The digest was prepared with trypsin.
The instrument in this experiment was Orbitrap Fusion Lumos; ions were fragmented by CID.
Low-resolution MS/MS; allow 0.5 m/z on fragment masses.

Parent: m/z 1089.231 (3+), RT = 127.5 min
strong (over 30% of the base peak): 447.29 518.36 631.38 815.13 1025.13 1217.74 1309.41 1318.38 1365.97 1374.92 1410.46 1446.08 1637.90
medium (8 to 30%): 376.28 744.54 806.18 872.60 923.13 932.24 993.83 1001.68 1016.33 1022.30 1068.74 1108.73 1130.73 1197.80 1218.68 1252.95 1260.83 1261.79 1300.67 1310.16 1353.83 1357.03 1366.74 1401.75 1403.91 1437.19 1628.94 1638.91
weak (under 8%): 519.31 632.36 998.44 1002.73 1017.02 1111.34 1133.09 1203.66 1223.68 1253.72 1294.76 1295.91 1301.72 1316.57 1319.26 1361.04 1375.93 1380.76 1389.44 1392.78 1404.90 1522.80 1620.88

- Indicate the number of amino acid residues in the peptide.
  24 residues in total.

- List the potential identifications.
  * VELFFK[TMT6plex]DDANNDPQWSEEQLIAAK[TMT6plex]	99%

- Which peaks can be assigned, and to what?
  - y1, 376.28
- y2, 447.29
- y3, 518.36
- y3 13C, 519.31
- y4, 631.38
- y4 13C, 632.36
- y5, 744.54
- y12-H2O^2, 806.18
- y12^2, 815.13
- y6, 872.60
- b14-H2O^2, 923.13
- b14^2, 932.24
- y7, 1001.68
- y7 13C, 1002.73
- y16^2, 1022.30
- b15^2, 1025.13
- b16^2, 1068.74
- b7, 1108.73
- y8, 1130.73
- b17^2, 1133.09
- b18^2, 1197.80
- y9, 1217.74
- y9 13C, 1218.68
- b8, 1223.68
- b19^2, 1261.79
- b9, 1294.76
- b9 13C, 1295.91
- b20-H2O^2, 1309.41
- b20^2, 1318.38
- b21-H2O^2, 1365.97
- b21^2, 1374.92
- y20^2, 1389.44
- y10, 1403.91
- y10 13C, 1404.90
- b22^2, 1410.46
- b23-NH3^2 or b23-H2O^2, 1437.19
- b23^2, 1446.08
- b11, 1522.80
- b12-NH3, 1620.88
- y12, 1628.94
- b12, 1637.90
- b12 13C, 1638.91

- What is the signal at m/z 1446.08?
  m/z 1446.08, ion b23^2, the first 23 residues (VELFFKDDANNDPQWSEEQLIAA), charge 2+.

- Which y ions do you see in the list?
  y1, y2, y3, y4, y5, y6, y7, y8, y9, y10, y12, y16 and y20.

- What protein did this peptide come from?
  Bifunctional phosphoribosylaminoimidazole carboxylase/phosphoribosylaminoimidazole succinocarboxamide synthetase (PAICS, P22234), residues 126 to 149.